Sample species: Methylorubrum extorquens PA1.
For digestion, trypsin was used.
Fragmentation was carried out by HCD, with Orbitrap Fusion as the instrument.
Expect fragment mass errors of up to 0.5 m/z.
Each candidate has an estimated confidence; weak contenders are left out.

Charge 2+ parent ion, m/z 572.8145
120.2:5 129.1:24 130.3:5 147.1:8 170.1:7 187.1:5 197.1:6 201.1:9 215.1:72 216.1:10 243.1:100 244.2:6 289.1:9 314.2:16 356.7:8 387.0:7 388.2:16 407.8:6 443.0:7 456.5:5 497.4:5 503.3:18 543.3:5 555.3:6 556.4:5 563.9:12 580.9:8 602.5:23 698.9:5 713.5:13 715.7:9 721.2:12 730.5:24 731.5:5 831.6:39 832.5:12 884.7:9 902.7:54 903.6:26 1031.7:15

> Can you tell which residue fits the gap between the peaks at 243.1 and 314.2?
A gap of 71.1 fits alanine (A), residue mass 71.0.

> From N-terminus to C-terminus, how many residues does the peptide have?
Residues: 11.

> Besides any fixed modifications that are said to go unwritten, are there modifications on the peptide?
None.

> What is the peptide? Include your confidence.
  IEATQVDVAAK (confident)

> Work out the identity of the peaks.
[(243.1, "b2"), (215.1, "a2"), (902.7, "y9"), (831.6, "y8"), (903.6, "y9 M+1"), (129.1, "y1-H2O"), (730.5, "y7"), (602.5, "y6"), (503.3, "y5"), (388.2, "y4"), (314.2, "b3"), (1031.7, "y10"), (713.5, "y7-NH3"), (563.9, "p-H2O^2+"), (832.5, "y8 M+1"), (201.1, "y2-NH3"), (289.1, "y3"), (356.7, "y7-H2O^2+"), (147.1, "y1"), (443.0, "y9-H2O^2+"), (543.3, "b5"), (731.5, "y7 M+1")]

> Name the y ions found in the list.
y1, y3, y4, y5, y6, y7, y8, y9 and y10.